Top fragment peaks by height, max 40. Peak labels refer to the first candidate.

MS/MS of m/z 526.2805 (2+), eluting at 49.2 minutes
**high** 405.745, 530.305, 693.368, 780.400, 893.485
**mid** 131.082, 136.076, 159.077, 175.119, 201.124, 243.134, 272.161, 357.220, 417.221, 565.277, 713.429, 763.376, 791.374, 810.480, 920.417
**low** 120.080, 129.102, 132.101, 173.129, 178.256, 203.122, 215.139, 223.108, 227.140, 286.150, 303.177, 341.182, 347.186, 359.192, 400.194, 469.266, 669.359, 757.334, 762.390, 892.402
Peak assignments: 175.119 (y1 +R), 303.177 (y2 +Q), 417.221 (y3 +N), 530.305 (y4 +I), 693.368 (y5 +Y), 347.186 (y5^2+), 780.400 (y6 +S), 893.485 (y7 +I), 159.077 (b2 +SA), 272.161 (b3 +I), 359.192 (b4 +S), 286.150 (y2-NH3), 400.194 (y3-NH3), 762.390 (y6-H2O), 763.376 (y6-NH3), 341.182 (b4-H2O), 131.082 (a2), 173.129 (int IS-CO), 201.124 (int IS), 136.076 (Imm-Y)
Possible identities:
- SAISYINQR [0.99]
Modified residues: none
Molecular formula: C45H74N14O15
Calculated mass: 1050.5458 Da
Error: +0.6 ppm
Cleavages seen: 7 of 8
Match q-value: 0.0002

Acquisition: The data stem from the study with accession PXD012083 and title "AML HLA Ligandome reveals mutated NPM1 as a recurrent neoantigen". The biological source of the sample is Homo sapiens. Experimental condition: clinical group: acute myeloid leukemia; extract: HLA-bound peptides (immunoprecipitation). A protease was not used on the sample before the peptides were measured. Fragmentation | HCD.